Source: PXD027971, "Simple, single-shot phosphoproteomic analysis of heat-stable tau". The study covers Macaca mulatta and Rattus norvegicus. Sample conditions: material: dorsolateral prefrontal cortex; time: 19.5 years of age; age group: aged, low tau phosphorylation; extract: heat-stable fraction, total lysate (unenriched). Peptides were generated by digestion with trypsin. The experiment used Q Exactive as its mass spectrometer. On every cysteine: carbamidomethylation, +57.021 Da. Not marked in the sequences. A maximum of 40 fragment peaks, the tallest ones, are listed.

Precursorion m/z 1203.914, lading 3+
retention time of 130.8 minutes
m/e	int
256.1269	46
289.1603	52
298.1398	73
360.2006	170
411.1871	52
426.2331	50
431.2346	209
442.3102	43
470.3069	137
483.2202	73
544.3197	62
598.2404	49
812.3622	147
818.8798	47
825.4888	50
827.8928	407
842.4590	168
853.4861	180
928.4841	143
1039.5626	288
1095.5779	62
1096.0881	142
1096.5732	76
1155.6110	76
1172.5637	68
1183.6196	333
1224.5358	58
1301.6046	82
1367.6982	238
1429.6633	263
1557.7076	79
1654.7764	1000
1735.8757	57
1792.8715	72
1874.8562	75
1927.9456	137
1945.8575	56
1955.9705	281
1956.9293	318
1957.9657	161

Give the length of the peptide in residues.
Length: 35 residues.

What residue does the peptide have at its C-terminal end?
Arginine, i.e. R.

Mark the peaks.
289.1603: y(2)
360.2006: y(3)
431.2346: y(4)
544.3197: y(5)
928.4841: y(8)
1172.5637: y(10)
1301.6046: y(11)
1429.6633: y(13)
1557.7076: y(15)
1654.7764: y(16)
827.8928: y(16)²⁺
1874.8562: y(18)
470.3069: b(4)
853.4861: b(8)
1039.5626: b(9)
1096.5732: b(10)
1183.6196: b(11)
1367.6982: b(13)
1735.8757: b(17)
1792.8715: b(18)
1955.9705: b(19)
818.8798: y(16)-H2O²⁺
442.3102: a(4)
825.4888: a(8)
298.1398: PEA internal
411.1871: PSPE internal
426.2331: LPNT internal
483.2202: PGAGAE internal

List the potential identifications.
{"RLSLPNTAWGSPSPEAAGYPGAGAEDEQQQLAANR": "99%"}